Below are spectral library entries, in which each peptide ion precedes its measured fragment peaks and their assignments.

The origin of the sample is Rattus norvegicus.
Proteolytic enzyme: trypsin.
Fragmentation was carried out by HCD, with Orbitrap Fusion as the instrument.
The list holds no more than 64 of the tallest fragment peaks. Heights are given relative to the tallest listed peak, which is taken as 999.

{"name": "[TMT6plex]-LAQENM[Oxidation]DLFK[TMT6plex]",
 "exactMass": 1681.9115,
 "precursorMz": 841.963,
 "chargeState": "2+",
 "mass": [1464.787,1460.788,1389.750,1276.668,1205.636,1160.563,1097.614,1096.586,1077.572,1068.583,983.496,966.469,948.532,929.486,912.459,877.494,834.491,809.962,801.451,785.433,774.444,773.950,757.439,751.453,740.412,716.395,714.433,705.447,671.391,648.322,643.396,636.427,592.364,585.355,577.354,542.349,523.344,514.355,501.287,459.312,457.297,438.162,431.318,429.303,414.291,386.297,376.276,344.213,343.254,315.259,313.114,301.243,273.212,248.180,230.176,230.170,229.186,229.167,188.159,186.153,176.160,175.156,173.149,120.081],
 "rel_int": [26,46,32,42,22,19,19,59,33,21,221,42,51,41,19,24,39,198,28,87,48,24,100,65,59,23,32,36,163,24,94,200,28,53,140,208,169,94,32,19,41,22,25,19,285,50,278,45,349,276,18,40,59,66,56,999,25,21,71,56,57,19,34,19],
 "ion": ["","","","y_9-CH4SO","y_8-CH4SO","","","b_8-CH4SO","y_7-CH4SO","","b_7-CH4SO","","y_6-CH4SO","","","","y_5-CH4SO","prec-CH4SO²⁺","","b_5","","","a_5","y_4","","","","","b_4","","a_4","y_3","","","","b_3","y_2","a_3","","","","","","","b_2","a_2","y_1","","b_1","a_1","","","","","","intact tag","","","","","","","","F immonium"]}
Confidence: 99%